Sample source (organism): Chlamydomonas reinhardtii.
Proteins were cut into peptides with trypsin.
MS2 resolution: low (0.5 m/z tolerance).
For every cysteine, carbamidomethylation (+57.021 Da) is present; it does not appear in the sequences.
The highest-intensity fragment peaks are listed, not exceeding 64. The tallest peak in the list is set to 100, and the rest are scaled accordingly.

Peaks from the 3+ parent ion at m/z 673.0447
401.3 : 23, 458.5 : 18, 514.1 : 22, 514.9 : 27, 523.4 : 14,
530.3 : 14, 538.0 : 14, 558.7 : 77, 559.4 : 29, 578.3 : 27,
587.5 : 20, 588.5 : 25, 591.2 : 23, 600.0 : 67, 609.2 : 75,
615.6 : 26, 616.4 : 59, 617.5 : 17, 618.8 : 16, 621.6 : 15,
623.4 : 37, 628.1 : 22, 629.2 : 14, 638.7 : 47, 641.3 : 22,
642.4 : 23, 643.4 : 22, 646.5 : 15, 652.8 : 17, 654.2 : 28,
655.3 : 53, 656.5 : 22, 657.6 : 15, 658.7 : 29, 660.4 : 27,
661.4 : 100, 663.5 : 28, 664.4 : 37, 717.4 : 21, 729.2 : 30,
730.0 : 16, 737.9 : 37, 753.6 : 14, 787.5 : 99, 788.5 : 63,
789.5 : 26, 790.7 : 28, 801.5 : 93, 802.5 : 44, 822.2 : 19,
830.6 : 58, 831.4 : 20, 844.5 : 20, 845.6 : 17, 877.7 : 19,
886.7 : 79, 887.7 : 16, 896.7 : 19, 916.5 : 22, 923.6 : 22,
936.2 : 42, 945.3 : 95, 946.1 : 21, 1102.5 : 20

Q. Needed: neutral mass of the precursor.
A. The expression (m/z − 1.00728) × 3 evaluates to 2016.112 Da.

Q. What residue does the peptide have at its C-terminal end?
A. Lysine, K.

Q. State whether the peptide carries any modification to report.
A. No.

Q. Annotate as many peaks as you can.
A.
- 514.9: b11++
- 530.3: y6
- 558.7: b12++
- 600.0: b13-H2O++
- 609.2: b13++
- 621.6: b6
- 801.5: y9
- 802.5: y9 isotope
- 886.7: b20++ or b9
- 896.7: y20++
- 936.2: b21++
- 945.3: y21++

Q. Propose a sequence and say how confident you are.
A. KPAARPPPAAASTPSSAAAAVK
Reliability: 0.99

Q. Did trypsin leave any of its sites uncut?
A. Missed cleavages: none.